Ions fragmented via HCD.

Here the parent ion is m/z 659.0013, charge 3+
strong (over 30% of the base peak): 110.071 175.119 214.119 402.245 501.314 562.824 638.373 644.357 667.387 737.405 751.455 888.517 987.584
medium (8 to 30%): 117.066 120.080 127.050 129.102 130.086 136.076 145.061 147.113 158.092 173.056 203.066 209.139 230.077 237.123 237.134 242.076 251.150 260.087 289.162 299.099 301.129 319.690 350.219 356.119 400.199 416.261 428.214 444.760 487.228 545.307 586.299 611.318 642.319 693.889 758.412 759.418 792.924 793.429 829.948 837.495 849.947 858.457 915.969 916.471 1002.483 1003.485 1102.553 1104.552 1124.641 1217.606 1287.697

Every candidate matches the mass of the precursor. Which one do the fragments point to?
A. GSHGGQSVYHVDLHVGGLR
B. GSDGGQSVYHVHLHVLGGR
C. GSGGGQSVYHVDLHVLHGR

The peptide is GSDGGQSVYHVHLHVLGGR (B). Looking at matched b and y ions, we get 8 for A, 21 for B and 3 for C.

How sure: 0.99
Peak labels: 110.071 = Imm-H; 117.066 = a2; 127.050 = b2-H2O; 136.076 = Imm-Y; 145.061 = b2; 158.092 = y1-NH3; 173.056 = DG internal; 175.119 = y1; 203.066 = SD internal; 209.139 = HV-CO internal; 230.077 = DGG internal; 237.134 = HV internal; 242.076 = b3-H2O; 251.150 = HL internal; 260.087 = b3; 289.162 = y3; 299.099 = b4-H2O; 301.129 = YH internal; 319.690 = y6 2+; 350.219 = VHL internal; 356.119 = b5-H2O; 400.199 = VYH internal; 402.245 = y4; 444.760 = y8 2+; 487.228 = SVYH internal; 501.314 = y5; 562.824 = y10 2+; 638.373 = y6; 644.357 = y11 2+; 693.889 = y12 2+; 737.405 = y13 2+; 751.455 = y7; 792.924 = y14-NH3 2+; 793.429 = y14-NH3 2+ iso1; 829.948 = y15 2+; 849.947 = y16-NH3 2+; 858.457 = y16 2+; 888.517 = y8; 915.969 = y17 2+; 916.471 = y17 2+ iso1; 987.584 = y9; 1124.641 = y10; 1287.697 = y11